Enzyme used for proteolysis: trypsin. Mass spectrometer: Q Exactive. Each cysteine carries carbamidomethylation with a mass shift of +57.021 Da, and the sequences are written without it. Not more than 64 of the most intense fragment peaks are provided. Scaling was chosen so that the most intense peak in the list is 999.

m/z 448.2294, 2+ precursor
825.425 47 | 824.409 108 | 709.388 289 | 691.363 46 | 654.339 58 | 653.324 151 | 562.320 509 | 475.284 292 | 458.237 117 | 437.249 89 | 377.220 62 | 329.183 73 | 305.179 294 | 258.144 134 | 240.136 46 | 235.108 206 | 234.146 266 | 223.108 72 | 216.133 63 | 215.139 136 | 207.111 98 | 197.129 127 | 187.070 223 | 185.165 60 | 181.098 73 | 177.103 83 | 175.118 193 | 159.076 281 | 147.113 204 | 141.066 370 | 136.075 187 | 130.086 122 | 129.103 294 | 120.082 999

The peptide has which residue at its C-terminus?
Lysine, symbol K.

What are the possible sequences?
ADFSGIASK
How sure: 0.99
Alternative assignments: -

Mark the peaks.
- 120.08: immonium F
- 562.32: y(6)
- 305.18: y(3)
- 129.10: y(1)-H2O
- 475.28: y(5)
- 709.39: y(7)
- 159.08: a(2)
- 234.15: y(2)
- 187.07: b(2)
- 235.11: int. FS
- 147.11: y(1)
- 258.14: int. SGI
- 130.09: y(1)-NH3
- 824.41: y(8)
- 207.11: int. FS-CO
- 329.18: int. SGIA
- 216.13: y(2)-H2O
- 240.14: int. SGI-H2O

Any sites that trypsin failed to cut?
No missed sites.

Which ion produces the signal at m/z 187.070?
At m/z 187.070 the ion is b(2), which denotes the first 2 residues (AD), charge 1+.

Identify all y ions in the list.
y1, y2, y3, y5, y6, y7 and y8.